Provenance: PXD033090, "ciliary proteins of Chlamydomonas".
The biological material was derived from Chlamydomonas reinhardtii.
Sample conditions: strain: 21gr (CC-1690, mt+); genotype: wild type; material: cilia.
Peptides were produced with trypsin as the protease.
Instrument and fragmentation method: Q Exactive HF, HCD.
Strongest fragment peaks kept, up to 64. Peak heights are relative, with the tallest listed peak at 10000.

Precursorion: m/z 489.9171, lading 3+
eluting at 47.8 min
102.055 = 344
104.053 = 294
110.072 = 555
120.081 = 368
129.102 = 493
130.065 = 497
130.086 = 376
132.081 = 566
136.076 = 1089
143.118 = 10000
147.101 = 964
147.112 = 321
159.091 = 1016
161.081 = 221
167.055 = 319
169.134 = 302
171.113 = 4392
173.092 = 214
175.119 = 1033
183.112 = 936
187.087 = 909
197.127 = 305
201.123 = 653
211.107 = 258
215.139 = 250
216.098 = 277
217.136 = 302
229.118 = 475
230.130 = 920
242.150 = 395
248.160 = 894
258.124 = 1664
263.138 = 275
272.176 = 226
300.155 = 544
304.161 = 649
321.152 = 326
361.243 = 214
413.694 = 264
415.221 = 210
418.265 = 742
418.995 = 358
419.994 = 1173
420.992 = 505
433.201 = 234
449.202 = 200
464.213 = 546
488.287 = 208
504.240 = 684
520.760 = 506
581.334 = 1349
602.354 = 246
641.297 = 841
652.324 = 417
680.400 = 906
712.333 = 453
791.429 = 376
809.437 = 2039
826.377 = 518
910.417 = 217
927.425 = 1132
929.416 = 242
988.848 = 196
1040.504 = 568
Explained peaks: 175.119: y1 | 304.161: y2 | 433.201: y3 | 504.240: y4 | 641.297: y5 | 321.152: y5^2 | 712.333: y6 | 826.377: y7 | 413.694: y7^2 | 927.425: y8 | 464.213: y8^2 | 1040.504: y9 | 520.760: y9^2 | 171.113: b2 | 242.150: b3 | 809.437: b8-H2O | 143.118: a2 | 197.127: int(LT-H2O) | 215.139: int(LT) | 216.098: int(TN) | 230.130: int(AW-CO) | 258.124: int(AW) | 102.055: E immonium | 110.072: H immonium | 159.091: W immonium
Sequence: AVAWLTNAHAEER
ID confidence: very strong
Modifications: none | Molecular formula: C64H98N20O20 | Calculated mass: 1466.7266 Da | Explained intensity: 61% | Bonds covered: 11 of 12 | Protein: Flagellar associated protein (CHLRE_02g077600v5, A0A2K3E0D7) | Residues the ladder does not order: A1-V2